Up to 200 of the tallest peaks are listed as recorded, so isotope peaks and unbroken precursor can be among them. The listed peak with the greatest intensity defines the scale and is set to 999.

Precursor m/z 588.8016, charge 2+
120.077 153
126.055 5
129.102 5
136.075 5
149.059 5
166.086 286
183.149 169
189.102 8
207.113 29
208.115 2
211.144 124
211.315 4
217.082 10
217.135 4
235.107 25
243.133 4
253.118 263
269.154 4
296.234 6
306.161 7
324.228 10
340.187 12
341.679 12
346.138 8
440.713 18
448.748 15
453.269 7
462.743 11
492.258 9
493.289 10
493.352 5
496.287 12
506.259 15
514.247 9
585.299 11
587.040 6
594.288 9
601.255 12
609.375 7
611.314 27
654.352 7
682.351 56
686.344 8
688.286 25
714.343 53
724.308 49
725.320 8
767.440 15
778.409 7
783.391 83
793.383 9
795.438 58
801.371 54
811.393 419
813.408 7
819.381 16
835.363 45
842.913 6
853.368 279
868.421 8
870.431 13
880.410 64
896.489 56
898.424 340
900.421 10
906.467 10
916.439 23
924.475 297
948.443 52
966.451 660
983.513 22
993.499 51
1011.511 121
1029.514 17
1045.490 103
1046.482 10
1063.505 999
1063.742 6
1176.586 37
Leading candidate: LPLERDAESF (very strong)
Modified residues: none; Theoretical neutral mass: 1175.5823 Da; Backbone bonds with an ion: 8 of 9; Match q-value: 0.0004; Source protein: M-phase inducer phosphatase 2 (CDC25B, P30305); Residues: 457-466; Protein's organism: Homo sapiens; Order taken from the database: D6-A7
Peak annotations:
| m/z | ion |
|---|---|
| 166.086 | y1 |
| 183.149 | a2 |
| 211.144 | b2 |
| 217.082 | int ES |
| 235.107 | y2-H2O |
| 243.133 | int LE |
| 253.118 | y2 |
| 296.234 | a3 |
| 324.228 | b3 |
| 340.187 | int PLE |
| 453.269 | b4 |
| 462.743 | b8++ |
| 496.287 | int PLER |
| 506.259 | b9++ |
| 609.375 | b5 |
| 611.314 | int PLERD |
| 682.351 | int PLERDA |
| 767.440 | a7 |
| 778.409 | b7-NH3 |
| 795.438 | b7 |
| 835.363 | y7-H2O |
| 853.368 | y7 |
| 896.489 | a8 |
| 906.467 | b8-H2O |
| 924.475 | b8 |
| 948.443 | y8-H2O |
| 966.451 | y8 |
| 983.513 | a9 |
| 993.499 | b9-H2O |
| 1011.511 | b9 |
| 1045.490 | y9-H2O |
| 1063.505 | y9 |
| 1176.586 | prec |

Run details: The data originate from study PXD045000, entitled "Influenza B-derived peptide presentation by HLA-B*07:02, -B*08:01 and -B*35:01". Derived from Homo sapiens. Cryomilled cell lysis, HLA-I immunoaffinity purification with W6/32, acid elution, RP-HPLC fractionation pooled into 9 pools, iRT peptides spiked; DDA LC-MS/MS on Q Exactive Plus. Sample details: strain: C1R.B*35:01; material: B-lymphoblastoid cells; genotype: transfected with HLA-B*35:01; treatment: uninfected; extract: HLA class I peptides immunopurified with W6/32 antibody; fraction: pool 9. Measurement was carried out with no protease digestion.